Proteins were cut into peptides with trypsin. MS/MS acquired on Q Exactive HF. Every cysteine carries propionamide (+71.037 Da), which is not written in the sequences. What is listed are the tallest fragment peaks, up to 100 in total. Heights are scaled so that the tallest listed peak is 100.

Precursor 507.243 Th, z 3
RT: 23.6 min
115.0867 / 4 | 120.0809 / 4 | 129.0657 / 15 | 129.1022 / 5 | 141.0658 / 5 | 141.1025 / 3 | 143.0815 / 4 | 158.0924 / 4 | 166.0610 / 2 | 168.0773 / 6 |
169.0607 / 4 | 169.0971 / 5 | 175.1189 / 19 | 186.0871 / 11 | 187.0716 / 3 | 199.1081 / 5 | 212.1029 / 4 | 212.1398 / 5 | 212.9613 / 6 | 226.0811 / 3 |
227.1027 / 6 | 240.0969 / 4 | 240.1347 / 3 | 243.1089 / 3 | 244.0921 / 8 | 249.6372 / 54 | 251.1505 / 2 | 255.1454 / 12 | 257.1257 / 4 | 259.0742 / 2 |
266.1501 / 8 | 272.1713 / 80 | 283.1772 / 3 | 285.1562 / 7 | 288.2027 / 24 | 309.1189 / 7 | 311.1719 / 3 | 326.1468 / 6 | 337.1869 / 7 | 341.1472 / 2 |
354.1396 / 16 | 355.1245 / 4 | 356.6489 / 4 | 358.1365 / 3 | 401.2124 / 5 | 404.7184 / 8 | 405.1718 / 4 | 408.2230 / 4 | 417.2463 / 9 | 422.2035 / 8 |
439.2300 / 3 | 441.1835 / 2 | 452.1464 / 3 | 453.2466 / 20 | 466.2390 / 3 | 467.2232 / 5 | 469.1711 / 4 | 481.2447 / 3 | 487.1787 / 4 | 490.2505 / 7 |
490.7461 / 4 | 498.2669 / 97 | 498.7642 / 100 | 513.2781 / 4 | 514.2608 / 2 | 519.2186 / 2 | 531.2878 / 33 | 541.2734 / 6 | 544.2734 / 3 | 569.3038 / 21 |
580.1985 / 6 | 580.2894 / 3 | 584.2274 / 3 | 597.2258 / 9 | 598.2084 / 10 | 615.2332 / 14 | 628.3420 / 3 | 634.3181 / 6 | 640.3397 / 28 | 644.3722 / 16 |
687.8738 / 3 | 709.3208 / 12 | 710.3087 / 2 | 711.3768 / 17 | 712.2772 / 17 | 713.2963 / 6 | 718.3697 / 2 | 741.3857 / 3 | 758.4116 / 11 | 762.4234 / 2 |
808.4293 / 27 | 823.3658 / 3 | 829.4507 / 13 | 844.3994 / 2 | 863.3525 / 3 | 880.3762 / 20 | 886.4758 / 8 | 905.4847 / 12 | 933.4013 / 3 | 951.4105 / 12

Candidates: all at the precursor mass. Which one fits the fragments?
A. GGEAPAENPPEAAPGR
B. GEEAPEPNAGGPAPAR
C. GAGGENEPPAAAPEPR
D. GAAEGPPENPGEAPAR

Option C, GAGGENEPPAAAPEPR.

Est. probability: 0.99
Assigned peaks:
115.09	internal AA-CO
129.07	b2
141.10	internal PA-CO
143.08	internal AA
158.09	a3
168.08	b3-H2O
169.06	internal GE-H2O
169.10	internal PA
175.12	y1
186.09	b3
187.07	internal GE
199.11	internal EP-CO
226.08	internal EN-H2O
227.10	internal EP
240.13	internal PAA
243.11	b4
244.09	internal EN
249.64	y4²⁺
255.15	y2-NH3
266.15	internal PPA
272.17	y2
285.16	y5²⁺
311.17	internal PAAA
337.19	internal PPAA
341.15	internal NEP
354.14	b5-H2O
358.14	internal GGEN
401.21	y3
404.72	y8²⁺
408.22	internal PPAAA
453.25	y9²⁺
469.17	b6-NH3
481.24	y4-NH3
498.27	y4
569.30	y5
597.23	b7-H2O
598.21	b7-NH3
615.23	b7
640.34	y6
711.38	y7
808.43	y8
863.35	b10-NH3
880.38	b10
905.48	y9
933.40	b11-H2O
951.41	b11
Looks chimeric with: QGANINEIR (2+, m/z 507.77): b3 257.13, y2 288.20, y3 417.25, y4 531.29, y5 644.37, y6 758.41, y7 829.45, y8 886.48